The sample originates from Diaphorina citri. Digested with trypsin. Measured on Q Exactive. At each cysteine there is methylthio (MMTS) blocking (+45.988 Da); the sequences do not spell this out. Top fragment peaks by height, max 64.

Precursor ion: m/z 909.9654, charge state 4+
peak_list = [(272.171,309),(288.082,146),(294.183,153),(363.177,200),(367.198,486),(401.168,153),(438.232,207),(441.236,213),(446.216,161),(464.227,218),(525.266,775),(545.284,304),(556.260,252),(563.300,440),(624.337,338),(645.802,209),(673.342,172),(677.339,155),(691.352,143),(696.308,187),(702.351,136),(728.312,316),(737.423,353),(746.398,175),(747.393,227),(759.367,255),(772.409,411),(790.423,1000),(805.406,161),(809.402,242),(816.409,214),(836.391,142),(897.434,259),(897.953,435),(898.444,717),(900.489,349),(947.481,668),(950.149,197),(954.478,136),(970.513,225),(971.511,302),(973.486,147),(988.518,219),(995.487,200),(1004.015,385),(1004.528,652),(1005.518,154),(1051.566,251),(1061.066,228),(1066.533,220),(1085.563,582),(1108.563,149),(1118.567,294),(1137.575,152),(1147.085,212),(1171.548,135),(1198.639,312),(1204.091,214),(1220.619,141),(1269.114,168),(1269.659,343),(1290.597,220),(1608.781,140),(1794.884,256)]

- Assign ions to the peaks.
  y3 = 367.198 | y4 = 438.232 | y5 = 525.266 | y6 = 624.337 | y7 = 737.423 | y8 = 900.489 | y9 = 971.511 | y10 = 1085.563 | y11 = 1198.639 | y12 = 1269.659 | y14(2+) = 747.393 | y15 = 1608.781 | y16 = 1794.884 | y16(2+) = 897.953 | y17(2+) = 947.481 | y18(2+) = 1004.015 | y22(2+) = 1204.091 | b6 = 691.352 | b7 = 790.423 | b9 = 988.518 | b12(2+) = 673.342 | b14(2+) = 759.367 | y9-17 = 954.478 | y18-17(2+) = 995.487 | y19-18(2+) = 1051.566 | y21-18(2+) = 1137.575 | b7-18 = 772.409 | b9-18 = 970.513 | internal DGD = 288.082 | internal PQH = 363.177 | internal DGDL = 401.168 | internal PTLE = 441.236 | internal PQHT = 464.227 | internal PTLED = 556.260

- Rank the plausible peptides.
  * LNPQHTVPTLEDGDLIVWDSHAINAYLVSAYGK (confidence 99%)